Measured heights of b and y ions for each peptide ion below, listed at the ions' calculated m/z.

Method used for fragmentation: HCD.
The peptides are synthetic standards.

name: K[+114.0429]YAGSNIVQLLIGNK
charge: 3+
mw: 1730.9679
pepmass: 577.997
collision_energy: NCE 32
peak_list:
  147.113: 0.06  # y1
  261.156: 0.09  # y2
  318.177: 0.40  # y3
  368.175: 0.05  # b6^2
  406.208: 0.04  # b2
  424.717: 0.11  # b7^2
  431.261: 0.36  # y4
  442.782: 0.02  # y8^2
  474.251: 0.04  # b8^2
  477.246: 0.09  # b3
  534.267: 0.05  # b4
  538.280: 0.05  # b9^2
  544.345: 0.39  # y5
  594.822: 0.03  # b10^2
  621.299: 0.06  # b5
  657.429: 0.43  # y6
  735.342: 1.00  # b6
  785.488: 0.74  # y7
  848.426: 0.88  # b7
  884.556: 0.38  # y8
  947.495: 0.12  # b8
  997.640: 0.02  # y9
  1075.553: 0.10  # b9
  1188.637: 0.02  # b10

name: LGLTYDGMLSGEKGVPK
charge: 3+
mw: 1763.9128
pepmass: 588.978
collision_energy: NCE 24
peak_list:
  171.113: 0.17  # b2
  244.166: 0.18  # y2
  284.197: 0.10  # b3
  385.245: 0.08  # b4
  401.227: 0.03  # y8^2
  523.289: 0.04  # y10^2
  548.308: 0.03  # b5
  551.800: 0.14  # y11^2
  609.313: 0.23  # y12^2
  663.335: 0.04  # b6
  690.845: 0.75  # y13^2
  714.414: 0.03  # y7
  741.369: 1.00  # y14^2
  761.385: 0.06  # b15^2
  797.911: 0.36  # y15^2
  801.446: 0.10  # y8
  826.422: 0.83  # y16^2
  851.397: 0.02  # b8
  914.531: 0.04  # y9
  1217.620: 0.02  # y12

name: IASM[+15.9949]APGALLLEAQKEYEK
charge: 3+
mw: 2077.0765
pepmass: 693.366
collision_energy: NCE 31
peak_list:
  147.113: 0.08  # y1
  185.128: 0.27  # b2
  272.160: 0.08  # b3
  276.155: 0.05  # y2
  419.196: 0.03  # b4
  439.219: 0.09  # y3
  448.230: 0.03  # y7^2
  490.233: 0.04  # b5
  512.751: 0.02  # y8^2
  568.261: 0.08  # y4
  569.293: 0.05  # y9^2
  625.835: 0.04  # y10^2
  644.307: 0.04  # b7
  682.377: 0.05  # y11^2
  696.356: 0.07  # y5
  715.344: 0.05  # b8
  717.896: 0.02  # y12^2
  746.406: 0.08  # y13^2
  794.933: 1.00  # y14^2
  824.415: 0.07  # y6
  828.428: 0.08  # b9
  830.451: 0.43  # y15^2
  895.452: 0.20  # y7
  903.969: 0.04  # y16^2
  941.512: 0.03  # b10
  947.485: 0.15  # y17^2
  983.004: 0.08  # y18^2
  1024.495: 0.24  # y8
  1137.579: 0.23  # y9
  1250.663: 0.13  # y10
  1363.747: 0.03  # y11
  1491.805: 0.02  # y13
  1588.858: 0.04  # y14

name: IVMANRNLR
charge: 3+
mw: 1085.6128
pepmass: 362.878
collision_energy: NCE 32
peak_list:
  175.119: 0.45  # y1
  213.160: 0.08  # b2
  279.677: 0.02  # y4^2
  288.203: 0.06  # y2
  336.699: 0.03  # y5^2
  372.217: 0.16  # y6^2
  402.246: 0.09  # y3
  437.737: 1.00  # y7^2
  487.272: 0.73  # y8^2
  743.427: 0.02  # y6
  799.424: 0.01  # b7

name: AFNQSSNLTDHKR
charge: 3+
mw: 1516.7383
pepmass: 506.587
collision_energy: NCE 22
peak_list:
  175.119: 0.02  # y1
  219.113: 0.19  # b2
  220.640: 0.02  # y3^2
  333.156: 0.03  # b3
  440.273: 0.02  # y3
  461.214: 0.02  # b4
  485.757: 0.06  # y8^2
  529.273: 0.20  # y9^2
  593.302: 0.20  # y10^2
  650.324: 1.00  # y11^2
  656.347: 0.02  # y5
  723.858: 0.04  # y12^2

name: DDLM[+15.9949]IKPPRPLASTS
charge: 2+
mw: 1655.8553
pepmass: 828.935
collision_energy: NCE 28
peak_list:
  231.061: 0.01  # b2
  344.145: 0.19  # b3
  463.259: 0.02  # y9^2
  491.181: 0.52  # b4
  527.306: 0.03  # y10^2
  575.304: 0.02  # y6
  604.265: 0.13  # b5
  646.855: 0.01  # b11^2
  657.366: 0.07  # y12^2
  713.908: 0.16  # y13^2
  725.890: 0.02  # b13^2
  731.405: 0.02  # y7
  732.360: 0.01  # b6
  771.421: 0.05  # y14^2
  776.414: 0.03  # b14^2
  828.457: 0.16  # y8
  925.510: 1.00  # y9
  1053.605: 0.20  # y10
  1082.566: 0.01  # b9
  1166.689: 0.07  # y11

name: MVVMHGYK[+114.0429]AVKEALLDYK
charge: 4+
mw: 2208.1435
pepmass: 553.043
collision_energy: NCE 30
peak_list:
  147.113: 0.25  # y1
  231.116: 0.31  # b2
  310.176: 1.00  # y2
  330.185: 0.02  # b3
  425.203: 0.11  # y3
  490.277: 0.09  # y8^2
  520.267: 0.02  # b13^3
  538.287: 0.12  # y4
  539.811: 0.02  # y9^2
  575.329: 0.03  # y10^2
  583.649: 0.60  # y14^3
  615.810: 0.03  # b10^2
  627.329: 0.39  # y15^3
  651.371: 0.08  # y5
  660.352: 0.90  # y16^3
  693.375: 0.70  # y17^3
  696.398: 0.06  # y11^2
  722.408: 0.13  # y6
  777.930: 0.11  # y12^2
  779.897: 0.05  # b13^2
  806.441: 0.47  # y13^2
  836.439: 0.15  # b14^2
  851.451: 0.17  # y7
  874.970: 0.39  # y14^2
  940.490: 0.20  # y15^2
  979.546: 0.08  # y8

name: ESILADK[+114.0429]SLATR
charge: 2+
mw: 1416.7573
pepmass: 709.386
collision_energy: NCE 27
peak_list:
  175.119: 0.05  # y1
  217.082: 0.12  # b2
  276.167: 0.10  # y2
  330.166: 0.29  # b3
  347.204: 0.17  # y3
  395.233: 0.02  # y6^2
  443.250: 0.09  # b4
  452.746: 0.03  # y7^2
  460.288: 0.09  # y4
  488.265: 0.10  # y8^2
  514.287: 0.03  # b5
  544.807: 0.31  # y9^2
  547.320: 0.23  # y5
  601.349: 0.14  # y10^2
  629.314: 0.04  # b6
  644.865: 0.06  # y11^2
  789.458: 0.21  # y6
  871.452: 0.04  # b7
  904.485: 0.60  # y7
  958.484: 0.03  # b8
  975.522: 1.00  # y8
  1071.568: 0.03  # b9
  1088.606: 0.46  # y9
  1142.605: 0.02  # b10
  1201.690: 0.04  # y10

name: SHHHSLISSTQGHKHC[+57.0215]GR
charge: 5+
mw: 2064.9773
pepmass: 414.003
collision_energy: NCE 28
peak_list:
  175.119: 0.08  # y1
  196.589: 0.07  # y3^2
  225.098: 0.45  # b2
  232.140: 0.13  # y2
  250.112: 0.21  # b4^2
  265.119: 0.15  # y4^2
  265.466: 0.03  # y6^3
  284.473: 0.08  # y7^3
  293.628: 0.40  # b5^2
  327.159: 0.17  # y8^3
  329.166: 0.11  # y5^2
  350.170: 0.48  # b6^2
  360.842: 0.08  # y9^3
  362.157: 0.29  # b3
  389.853: 0.04  # y10^3
  392.171: 0.63  # y3
  397.696: 0.38  # y6^2
  406.712: 0.53  # b7^2
  418.863: 0.05  # y11^3
  426.206: 0.96  # y7^2
  450.228: 0.27  # b8^2
  456.558: 0.04  # y12^3
  490.236: 0.21  # y8^2
  493.744: 0.09  # b9^2
  494.253: 0.03  # y13^3
  499.216: 0.13  # b4
  513.259: 0.03  # b14^3
  529.230: 1.00  # y4
  540.759: 0.28  # y9^2
  584.275: 0.37  # y10^2
  586.248: 0.15  # b5
  627.791: 0.80  # y11^2
  657.325: 0.51  # y5
  684.333: 0.13  # y12^2
  699.332: 0.21  # b6
  794.384: 0.09  # y6
  812.416: 0.08  # b7
  851.405: 0.14  # y7

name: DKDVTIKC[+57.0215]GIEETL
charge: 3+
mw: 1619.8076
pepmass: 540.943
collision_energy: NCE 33
peak_list:
  132.102: 1.00  # y1
  233.150: 0.47  # y2
  244.129: 0.13  # b2
  359.156: 0.20  # b3
  458.225: 0.16  # b4
  475.237: 0.02  # y8^2
  509.255: 0.05  # b9^2
  531.779: 0.03  # y9^2
  559.272: 0.10  # b5
  565.797: 0.07  # b10^2
  630.319: 0.12  # b11^2
  672.356: 0.16  # b6
  689.350: 0.02  # y12^2
  694.840: 0.13  # b12^2
  949.466: 0.12  # y8
  960.482: 0.01  # b8
  1017.503: 0.02  # b9
  1130.587: 0.02  # b10

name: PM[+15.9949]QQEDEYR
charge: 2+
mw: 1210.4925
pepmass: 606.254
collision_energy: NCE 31
peak_list:
  175.119: 0.28  # y1
  245.095: 0.65  # b2
  338.182: 0.47  # y2
  373.154: 0.05  # b3
  467.225: 0.25  # y3
  501.213: 0.09  # b4
  557.727: 0.27  # y8^2
  582.252: 0.22  # y4
  711.294: 0.40  # y5
  839.353: 0.50  # y6
  967.412: 1.00  # y7
  1114.447: 0.21  # y8

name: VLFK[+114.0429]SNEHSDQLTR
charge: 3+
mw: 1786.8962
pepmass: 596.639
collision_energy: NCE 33
peak_list:
  175.119: 0.11  # y1
  213.160: 0.30  # b2
  276.167: 0.10  # y2
  389.251: 0.07  # y3
  428.717: 0.09  # y7^2
  493.239: 0.04  # y8^2
  517.309: 0.27  # y4
  550.260: 0.04  # y9^2
  593.776: 0.45  # y10^2
  632.336: 0.14  # y5
  714.845: 0.57  # y11^2
  719.368: 0.46  # y6
  788.379: 1.00  # y12^2
  844.921: 0.20  # y13^2
  856.427: 0.32  # y7
  985.470: 0.11  # y8
  1099.513: 0.16  # y9
  1186.545: 0.46  # y10
  1428.683: 0.02  # y11

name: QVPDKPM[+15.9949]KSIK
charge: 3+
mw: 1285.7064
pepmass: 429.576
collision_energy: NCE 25
peak_list:
  147.113: 0.03  # y1
  228.134: 0.08  # b2
  481.771: 0.06  # y8^2
  530.297: 1.00  # y9^2
  570.808: 0.02  # b10^2
  579.831: 0.01  # y10^2
  719.412: 0.04  # y6